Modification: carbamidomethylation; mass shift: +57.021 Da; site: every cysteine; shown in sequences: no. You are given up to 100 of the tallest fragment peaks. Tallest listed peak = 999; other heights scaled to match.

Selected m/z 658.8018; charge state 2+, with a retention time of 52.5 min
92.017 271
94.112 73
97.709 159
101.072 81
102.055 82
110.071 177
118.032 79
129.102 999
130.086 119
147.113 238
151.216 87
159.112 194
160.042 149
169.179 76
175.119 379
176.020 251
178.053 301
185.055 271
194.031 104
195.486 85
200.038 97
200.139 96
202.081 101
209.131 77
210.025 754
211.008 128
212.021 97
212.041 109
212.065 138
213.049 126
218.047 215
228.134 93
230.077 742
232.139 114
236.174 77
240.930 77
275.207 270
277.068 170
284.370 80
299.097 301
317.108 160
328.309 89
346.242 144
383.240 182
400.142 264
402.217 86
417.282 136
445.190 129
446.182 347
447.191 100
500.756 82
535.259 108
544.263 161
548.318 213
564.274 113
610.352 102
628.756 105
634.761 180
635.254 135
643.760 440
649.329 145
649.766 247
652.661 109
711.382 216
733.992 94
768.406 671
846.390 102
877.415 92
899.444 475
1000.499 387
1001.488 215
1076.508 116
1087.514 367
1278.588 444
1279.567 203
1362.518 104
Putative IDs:
1. DNSTMGYMAAKK (0.99)
Elemental formula: C54H89N15O19S2
Mass error: -0.8 ppm
Intensity explained: 43%
Cleavages seen: 10 of 11
Order taken from the database: D1-N2
Labelled peaks: 129.102 y1-H2O, 130.086 y1-NH3, 147.113 y1, 202.081 a2, 212.065 b2-H2O, 213.049 b2-NH3, 230.077 b2, 275.207 y2, 299.097 b3-H2O, 317.108 b3, 346.242 y3, 400.142 b4-H2O, 402.217 int. MAAK, 417.282 y4, 500.756 y9^2, 535.259 y10-H2O^2, 544.263 y10^2, 548.318 y5, 711.382 y6, 768.406 y7, 899.444 y8, 1000.499 y9, 1087.514 y10

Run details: Species in the dataset: Homo sapiens and Mus musculus. Digestion: trypsin. Instrument used: Q Exactive.